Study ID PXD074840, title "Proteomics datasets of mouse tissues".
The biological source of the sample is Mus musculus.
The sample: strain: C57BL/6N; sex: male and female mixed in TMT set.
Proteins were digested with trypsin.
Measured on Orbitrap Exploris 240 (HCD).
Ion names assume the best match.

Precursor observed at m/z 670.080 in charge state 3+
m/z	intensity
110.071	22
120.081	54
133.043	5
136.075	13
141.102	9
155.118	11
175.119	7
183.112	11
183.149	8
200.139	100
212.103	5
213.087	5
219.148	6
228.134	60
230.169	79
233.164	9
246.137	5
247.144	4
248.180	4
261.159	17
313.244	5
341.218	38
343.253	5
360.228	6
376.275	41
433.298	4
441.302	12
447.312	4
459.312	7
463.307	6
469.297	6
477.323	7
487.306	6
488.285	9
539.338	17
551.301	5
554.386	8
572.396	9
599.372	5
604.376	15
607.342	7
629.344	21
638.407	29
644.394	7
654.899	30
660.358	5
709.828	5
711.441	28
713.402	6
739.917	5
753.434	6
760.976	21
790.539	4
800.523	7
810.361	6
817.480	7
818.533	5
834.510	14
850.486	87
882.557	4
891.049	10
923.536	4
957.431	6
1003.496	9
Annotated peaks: 376.275: y_1 +K(tmt); 539.338: y_2 +Y; 638.407: y_3 +V; 753.434: y_4 +D; 850.486: y_5 +P; 604.376: y_6^2 +K(tmt); 654.899: y_7^2 +T; 711.441: y_8^2 +I; 760.976: y_9^2 +V; 834.510: y_10^2 +F; 891.049: y_11^2 +L; 228.134: b_2 +NI; 341.218: b_3 +L; 488.285: b_4 +F; 200.139: a_2; 213.087: internal PD; 219.148: internal FV-28; 233.164: internal LF-28; 247.144: internal FV; 261.159: internal LF; 360.228: internal LFV; 441.302: internal TK(tmt)-18; 459.312: internal TK(tmt); 554.386: internal ITK(tmt)-18; 572.396: internal ITK(tmt); 120.081: imm F; 136.075: imm Y; 230.169: tag ion
Sequence: NILFVITK(tmt)PDVYK(tmt)
ID confidence: 0.99
Modified residues: a TMT 6/10/11-plex tag on K8 and a TMT 6/10/11-plex tag on K13; Elemental formula: C91[13C]8H160N18[15N]2O23; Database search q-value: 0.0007; Protein match: Nascent polypeptide-associated complex subunit alpha (Naca, Q60817); Taxon: Mus musculus; Neutral mass: 2007.218 Da